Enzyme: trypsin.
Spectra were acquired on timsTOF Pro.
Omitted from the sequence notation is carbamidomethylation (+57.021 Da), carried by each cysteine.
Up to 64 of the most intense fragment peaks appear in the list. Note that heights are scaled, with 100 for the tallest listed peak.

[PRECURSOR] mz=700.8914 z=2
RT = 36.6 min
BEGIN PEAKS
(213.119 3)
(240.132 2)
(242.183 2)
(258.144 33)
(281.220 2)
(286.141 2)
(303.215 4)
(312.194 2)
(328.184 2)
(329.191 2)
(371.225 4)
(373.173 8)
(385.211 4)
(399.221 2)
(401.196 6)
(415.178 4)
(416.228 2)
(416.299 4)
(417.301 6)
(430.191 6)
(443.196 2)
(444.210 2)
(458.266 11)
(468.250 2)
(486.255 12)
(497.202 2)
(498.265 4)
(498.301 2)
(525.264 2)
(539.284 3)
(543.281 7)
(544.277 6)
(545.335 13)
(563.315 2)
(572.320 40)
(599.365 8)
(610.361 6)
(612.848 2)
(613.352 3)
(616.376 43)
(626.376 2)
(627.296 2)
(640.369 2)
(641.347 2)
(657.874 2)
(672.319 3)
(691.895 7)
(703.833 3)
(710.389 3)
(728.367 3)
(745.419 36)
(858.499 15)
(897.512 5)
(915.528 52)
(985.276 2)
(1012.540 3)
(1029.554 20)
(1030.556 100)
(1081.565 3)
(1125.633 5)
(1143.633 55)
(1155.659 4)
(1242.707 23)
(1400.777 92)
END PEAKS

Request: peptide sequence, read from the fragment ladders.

The precursor, m/z 700.8914 with charge state 2+, has neutral mass 1399.768 Da.

y series (read from the C-terminus; start 19.018, water plus a proton):
y2 303.215: +284.197 = a gap consistent with K + R
y3 416.299: +113.084 = L/I
y4 545.335: +129.036 = E
y5 616.376: +71.041 = A
y6 745.419: +129.043 = E
y7 858.499: +113.080 = L/I
y8 915.528: +57.029 = G
y9 1030.556: +115.028 = D
y10 1143.633: +113.077 = L/I
y11 1242.707: +99.074 = V
Step from the final y ion to the whole peptide (MH+): 158.07 = a gap consistent with A + S, or G + T

b series, N-terminal end first, starting from the mass of a proton (1.007):
b 258.144: +257.137 = a gap consistent with E + K, or R + T
b 371.225: +113.081 = L/I
b 486.255: +115.030 = D
b 543.281: +57.026 = G

Result: [gap 158.07]VLDGLEAEL[gap 284.197], incomplete where a mass is shown. I and L are not distinguished.

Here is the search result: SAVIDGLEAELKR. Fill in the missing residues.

158.07 Da is SA, whose residues add up to 158.069.
284.197 Da is KR, whose residues add up to 284.196.
Calculated mass 1399.767 Da; observed 1399.768 Da.

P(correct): 0.99
Assigned peaks: 240.132 b(3)-H2O; 258.144 b(3); 286.141 IDG internal; 303.215 y(2); 328.184 VID internal; 371.225 b(4); 399.221 AVID internal; 415.178 DGLE internal; 416.299 y(3); 458.266 y(8) 2+; 468.250 b(5)-H2O; 486.255 b(5); 525.264 b(6)-H2O; 543.281 b(6); 545.335 y(4); 563.315 y(10)-H2O 2+; 572.320 y(10) 2+; 612.848 y(11)-H2O 2+; 613.352 y(11)-NH3 2+; 616.376 y(5); 691.895 precursor-H2O 2+; 745.419 y(6); 858.499 y(7); 897.512 y(8)-H2O; 915.528 y(8); 1012.540 y(9)-H2O; 1030.556 y(9); 1125.633 y(10)-H2O; 1143.633 y(10); 1242.707 y(11); 1400.777 precursor